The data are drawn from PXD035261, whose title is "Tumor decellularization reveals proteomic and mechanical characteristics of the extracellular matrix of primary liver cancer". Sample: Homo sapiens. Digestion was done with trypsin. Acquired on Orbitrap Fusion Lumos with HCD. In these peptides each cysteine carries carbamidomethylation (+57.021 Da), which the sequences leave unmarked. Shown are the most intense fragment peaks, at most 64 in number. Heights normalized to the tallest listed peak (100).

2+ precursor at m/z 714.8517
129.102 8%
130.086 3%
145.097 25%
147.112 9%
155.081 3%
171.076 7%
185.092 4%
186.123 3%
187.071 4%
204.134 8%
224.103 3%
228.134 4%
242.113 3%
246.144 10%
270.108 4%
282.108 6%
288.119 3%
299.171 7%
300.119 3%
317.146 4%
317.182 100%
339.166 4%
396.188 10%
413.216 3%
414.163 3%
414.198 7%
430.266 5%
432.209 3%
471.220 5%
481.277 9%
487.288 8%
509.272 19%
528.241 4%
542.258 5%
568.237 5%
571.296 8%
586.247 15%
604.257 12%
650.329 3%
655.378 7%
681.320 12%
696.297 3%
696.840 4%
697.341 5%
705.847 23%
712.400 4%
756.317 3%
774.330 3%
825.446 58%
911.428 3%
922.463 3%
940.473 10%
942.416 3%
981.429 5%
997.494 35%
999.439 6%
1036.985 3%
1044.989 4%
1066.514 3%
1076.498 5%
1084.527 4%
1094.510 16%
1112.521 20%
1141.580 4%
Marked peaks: none
First choice: not identified
Precursor neutral mass: 1427.689 Da